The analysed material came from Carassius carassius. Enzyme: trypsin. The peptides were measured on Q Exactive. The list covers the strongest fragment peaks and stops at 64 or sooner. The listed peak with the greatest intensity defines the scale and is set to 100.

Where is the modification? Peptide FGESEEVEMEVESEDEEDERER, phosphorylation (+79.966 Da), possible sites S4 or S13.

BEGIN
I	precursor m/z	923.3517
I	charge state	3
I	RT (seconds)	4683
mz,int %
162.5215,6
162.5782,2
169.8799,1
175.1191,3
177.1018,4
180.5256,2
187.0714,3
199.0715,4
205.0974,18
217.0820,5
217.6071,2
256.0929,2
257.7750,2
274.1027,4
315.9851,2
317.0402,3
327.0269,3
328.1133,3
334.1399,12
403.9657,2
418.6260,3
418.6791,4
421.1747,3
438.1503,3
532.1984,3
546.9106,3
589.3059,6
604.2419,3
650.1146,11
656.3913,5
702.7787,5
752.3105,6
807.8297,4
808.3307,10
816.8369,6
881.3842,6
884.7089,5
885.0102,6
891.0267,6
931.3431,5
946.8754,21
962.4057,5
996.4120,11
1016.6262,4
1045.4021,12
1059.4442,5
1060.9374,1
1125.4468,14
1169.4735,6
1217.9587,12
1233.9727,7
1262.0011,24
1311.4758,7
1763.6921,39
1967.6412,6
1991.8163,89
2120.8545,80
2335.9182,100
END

The site is S13, that is, FGESEEVEMEVES(+79.97)EDEEDERER. Modification at S13 explains b4 at 421.1747, y14++ at 931.3431 and y16++ at 1045.4021; modification at S4 does not.

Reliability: very high
Annotation:
y1 175.1191
a2 177.1018
int(GE) 187.0714
int(ES-H2O) 199.0715
b2 205.0974
int(ES) 217.0820
int(GES-H2O) 256.0929
int(GES) 274.1027
b3 334.1399
b4 421.1747
y4 589.3059
y11-H3PO4++ 702.7787
y12-H3PO4++ 752.3105
y13-H3PO4++ 816.8369
y14++ 931.3431
y15-H3PO4++ 946.8754
y16-H3PO4++ 996.4120
y16++ 1045.4021
y8-H2O 1059.4442
y17-H3PO4++ 1060.9374
y18-H3PO4++ 1125.4468
y19++ 1217.9587
y21-H3PO4++ 1262.0011
y14-H3PO4 1763.6921
y16-H3PO4 1991.8163
y17-H3PO4 2120.8545